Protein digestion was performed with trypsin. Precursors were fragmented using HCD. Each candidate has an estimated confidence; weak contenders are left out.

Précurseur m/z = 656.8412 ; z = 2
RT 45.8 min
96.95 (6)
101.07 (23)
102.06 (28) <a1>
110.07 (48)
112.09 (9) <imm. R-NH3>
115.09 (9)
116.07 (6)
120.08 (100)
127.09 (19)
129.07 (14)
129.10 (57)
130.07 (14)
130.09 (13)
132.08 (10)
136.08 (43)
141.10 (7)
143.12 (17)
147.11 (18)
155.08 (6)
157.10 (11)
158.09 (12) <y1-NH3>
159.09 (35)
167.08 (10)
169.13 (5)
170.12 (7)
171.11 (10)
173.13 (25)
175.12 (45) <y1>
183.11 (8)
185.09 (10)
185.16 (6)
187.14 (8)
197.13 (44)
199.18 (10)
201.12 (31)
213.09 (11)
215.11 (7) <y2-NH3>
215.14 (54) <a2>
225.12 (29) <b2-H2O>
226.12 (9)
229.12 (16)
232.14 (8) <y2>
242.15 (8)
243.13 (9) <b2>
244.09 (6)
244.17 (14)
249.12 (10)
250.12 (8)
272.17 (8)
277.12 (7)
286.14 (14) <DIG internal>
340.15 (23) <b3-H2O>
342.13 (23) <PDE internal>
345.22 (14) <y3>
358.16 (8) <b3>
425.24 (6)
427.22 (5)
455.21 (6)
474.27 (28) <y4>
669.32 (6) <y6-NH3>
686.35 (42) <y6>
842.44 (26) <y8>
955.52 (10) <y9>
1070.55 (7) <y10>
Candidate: EIDIGVPDEIGR - fairly high, 95%
Modified residues: none | Error: +0.6 ppm | Explained intensity: 35% | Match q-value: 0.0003 | Precursor neutral mass: 1311.668 Da | Residues the ladder does not order: E1-I2, G5-V6, P7-D8